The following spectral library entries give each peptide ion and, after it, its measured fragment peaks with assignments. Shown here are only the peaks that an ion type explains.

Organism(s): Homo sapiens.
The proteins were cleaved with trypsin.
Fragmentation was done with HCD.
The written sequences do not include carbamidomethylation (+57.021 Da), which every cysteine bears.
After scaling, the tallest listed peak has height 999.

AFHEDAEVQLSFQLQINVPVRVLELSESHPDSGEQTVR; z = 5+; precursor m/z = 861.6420
110.072 163 imm. H
120.082 343 imm. F
175.120 80 y1
207.114 114 internal SF-CO
214.157 89 internal QL-CO
228.136 166 internal VQ
235.109 92 internal SF
242.152 169 internal QL
276.136 218 internal FQ
311.173 85 internal NVP
356.171 73 b3
363.169 127 internal SFQ
450.201 222 b8 2+
476.253 99 internal QLSF
485.218 76 b4
494.744 76 y9 2+
514.232 394 b9 2+
563.272 87 y10 2+
570.774 221 b10 2+
600.241 88 b5
605.285 189 b11-H2O 2+
606.789 133 y11 2+
614.291 162 b11 2+
671.284 161 b6
678.820 85 b12-H2O 2+
745.723 208 y20 3+
776.396 161 y7
800.326 820 b7
808.395 99 b14 2+
816.761 450 y22 3+
854.456 480 y23 3+
897.143 999 y24 3+
899.395 651 b8
934.842 915 y25 3+
977.530 644 y26 3+
988.477 943 y9
1026.547 450 y27 3+
1055.558 528 y28 3+
1093.254 201 y29 3+
1118.082 91 y20 2+
1140.542 264 b10
1209.565 209 b11-H2O
1212.567 77 y11
1224.639 70 y22 2+
1227.574 129 b11
Estimated confidence: 0.99